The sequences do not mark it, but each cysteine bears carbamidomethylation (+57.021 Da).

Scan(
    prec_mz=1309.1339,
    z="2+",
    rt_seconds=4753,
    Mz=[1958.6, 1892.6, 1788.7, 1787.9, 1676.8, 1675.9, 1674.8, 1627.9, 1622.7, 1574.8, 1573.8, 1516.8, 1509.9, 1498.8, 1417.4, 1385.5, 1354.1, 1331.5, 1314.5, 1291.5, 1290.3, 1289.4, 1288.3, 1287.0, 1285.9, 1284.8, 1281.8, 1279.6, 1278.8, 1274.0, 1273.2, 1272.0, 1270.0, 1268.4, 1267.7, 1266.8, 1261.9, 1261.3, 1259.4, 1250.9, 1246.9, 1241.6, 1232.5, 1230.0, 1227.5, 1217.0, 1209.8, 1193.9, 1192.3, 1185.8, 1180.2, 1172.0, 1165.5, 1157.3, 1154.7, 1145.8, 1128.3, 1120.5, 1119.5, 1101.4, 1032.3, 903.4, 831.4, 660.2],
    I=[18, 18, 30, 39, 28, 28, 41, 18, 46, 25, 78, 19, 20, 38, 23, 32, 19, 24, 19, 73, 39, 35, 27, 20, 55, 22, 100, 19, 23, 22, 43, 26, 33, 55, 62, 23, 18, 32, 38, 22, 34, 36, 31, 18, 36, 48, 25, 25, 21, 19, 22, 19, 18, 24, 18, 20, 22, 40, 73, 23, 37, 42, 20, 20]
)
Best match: ANLDDMAVLTGGQVISEDQGLDLDK
Confidence: confident
Mass error: -2.2 ppm
Explained intensity: 33%
Backbone bonds with an ion: 10 of 24
Assignments: y(8) at 903.4, y(9) +E at 1032.3, y(10) +S at 1119.5, y(11) +I at 1232.5, y(12) +V at 1331.5, y(14) +GQ at 1516.8, y(15) +G at 1573.8, y(16) +T at 1674.8, y(17) +L at 1787.9, y(23)(2+) at 1217.0, b(11) at 1101.4, b(14) +GQV at 1385.5, b(15) +I at 1498.8, b(6) or y(6) at 660.2, y(10)+i at 1120.5, y(15)+i at 1574.8, y(16)+i at 1675.9, y(17)+i at 1788.7

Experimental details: Digested with trypsin. Ions fragmented via CID. Fragments were measured at unit resolution, so match them within 0.5 m/z.